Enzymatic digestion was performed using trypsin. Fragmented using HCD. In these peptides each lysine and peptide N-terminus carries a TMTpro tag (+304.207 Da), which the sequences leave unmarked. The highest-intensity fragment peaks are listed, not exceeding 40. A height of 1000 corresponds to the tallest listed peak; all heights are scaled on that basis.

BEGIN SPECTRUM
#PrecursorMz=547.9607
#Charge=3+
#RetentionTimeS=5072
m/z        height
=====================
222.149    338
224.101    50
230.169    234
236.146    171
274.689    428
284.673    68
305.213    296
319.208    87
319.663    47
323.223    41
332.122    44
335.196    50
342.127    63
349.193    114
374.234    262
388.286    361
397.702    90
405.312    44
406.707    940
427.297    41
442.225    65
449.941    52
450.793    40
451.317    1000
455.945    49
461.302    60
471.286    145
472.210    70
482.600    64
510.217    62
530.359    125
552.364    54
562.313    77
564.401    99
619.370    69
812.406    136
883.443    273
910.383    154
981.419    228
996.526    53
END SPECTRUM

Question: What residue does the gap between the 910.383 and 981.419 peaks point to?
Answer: The separation is 71.036, consistent with alanine (A) at residue mass 71.037.

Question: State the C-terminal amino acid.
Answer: That is lysine (K).

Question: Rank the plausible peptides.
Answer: S(ph)PPEDAIPK
Probability correct: 0.99
Competing matches: none found

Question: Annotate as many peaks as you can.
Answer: y2++ 274.689, tag ion 305.213, internal PED 342.127, y1 451.317, b2-H3PO4 471.286, b1 472.210, internal PPEDA 510.217, y2-H2O 530.359, b5-H3PO4 812.406, b6-H3PO4 883.443, b5 910.383, b6 981.419, b7-H3PO4 996.526

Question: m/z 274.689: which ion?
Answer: The annotation at m/z 274.689 is y2++, which stands for the last 2 residues (PK), charge 2+.

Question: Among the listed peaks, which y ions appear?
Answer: y1 and y2.

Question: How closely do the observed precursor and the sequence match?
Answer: Referenced to the computed m/z of 547.9630, the error is -4.2 ppm.

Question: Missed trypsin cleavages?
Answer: Missed sites: 0.